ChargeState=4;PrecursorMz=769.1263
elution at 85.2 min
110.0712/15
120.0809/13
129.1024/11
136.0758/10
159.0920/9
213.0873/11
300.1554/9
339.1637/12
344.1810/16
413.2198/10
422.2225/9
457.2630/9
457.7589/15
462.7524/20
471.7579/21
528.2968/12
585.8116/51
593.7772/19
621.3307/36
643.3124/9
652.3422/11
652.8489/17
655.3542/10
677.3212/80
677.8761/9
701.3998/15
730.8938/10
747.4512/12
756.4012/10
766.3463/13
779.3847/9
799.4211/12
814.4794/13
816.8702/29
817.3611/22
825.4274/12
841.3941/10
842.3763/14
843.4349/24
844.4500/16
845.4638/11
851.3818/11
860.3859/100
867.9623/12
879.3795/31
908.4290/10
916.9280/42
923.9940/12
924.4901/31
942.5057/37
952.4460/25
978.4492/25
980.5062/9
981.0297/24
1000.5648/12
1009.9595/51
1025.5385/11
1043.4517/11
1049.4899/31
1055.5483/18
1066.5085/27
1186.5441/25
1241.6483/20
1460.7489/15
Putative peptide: KHEFLTSVLDALSTDMVHAVSDPSSSSGR - confident
Theoretical neutral mass: 3072.4822 Da; Precursor error: -2.0 ppm; Explained intensity: 70%; Bond coverage: 16 of 28; Protein's organism: Mus musculus; Order not shown by the fragments: K1-L5, D15-M16, S21-D22, P23-R29
Interpreted peaks:
110.0712/15 (immonium H)
120.0809/13 (immonium F)
129.1024/11 (unassigned)
136.0758/10 (unassigned)
159.0920/9 (unassigned)
213.0873/11 (internal DP)
300.1554/9 (internal LDA)
339.1637/12 (y7++)
344.1810/16 (unassigned)
413.2198/10 (b7-H2O++)
422.2225/9 (b7++)
457.2630/9 (unassigned)
457.7589/15 (unassigned)
462.7524/20 (b8-H2O++)
471.7579/21 (b8++)
528.2968/12 (b9++)
585.8116/51 (b10++)
593.7772/19 (y12++)
621.3307/36 (b11++)
643.3124/9 (y13++)
652.3422/11 (unassigned)
652.8489/17 (unassigned)
655.3542/10 (b5)
677.3212/80 (y7)
677.8761/9 (b12++)
701.3998/15 (unassigned)
730.8938/10 (unassigned)
747.4512/12 (unassigned)
756.4012/10 (b6)
766.3463/13 (y15++)
779.3847/9 (unassigned)
799.4211/12 (unassigned)
814.4794/13 (unassigned)
816.8702/29 (y16++)
817.3611/22 (unassigned)
825.4274/12 (b7-H2O)
841.3941/10 (unassigned)
842.3763/14 (unassigned)
843.4349/24 (b7)
844.4500/16 (unassigned)
845.4638/11 (unassigned)
851.3818/11 (y17-H2O++)
860.3859/100 (y17++)
867.9623/12 (unassigned)
879.3795/31 (y9)
908.4290/10 (unassigned)
916.9280/42 (y18++)
923.9940/12 (unassigned)
924.4901/31 (b8-H2O)
942.5057/37 (b8)
952.4460/25 (y19++)
978.4492/25 (y10)
980.5062/9 (unassigned)
981.0297/24 (unassigned)
1000.5648/12 (unassigned)
1009.9595/51 (y20++)
1025.5385/11 (unassigned)
1043.4517/11 (unassigned)
1049.4899/31 (y11)
1055.5483/18 (unassigned)
1066.5085/27 (y21++)
1186.5441/25 (y12)
1241.6483/20 (b11)
1460.7489/15 (unassigned)

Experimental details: Sample origin: Mus musculus. Recorded for this sample: material: primary myoblasts; genotype: floxed control (Tnf flox); time: 2 days differentiation; extract: cytoplasmic protein fraction. Proteins were cut into peptides with trypsin. For these measurements the instrument was Orbitrap Exploris 480 and fragmentation was done by HCD.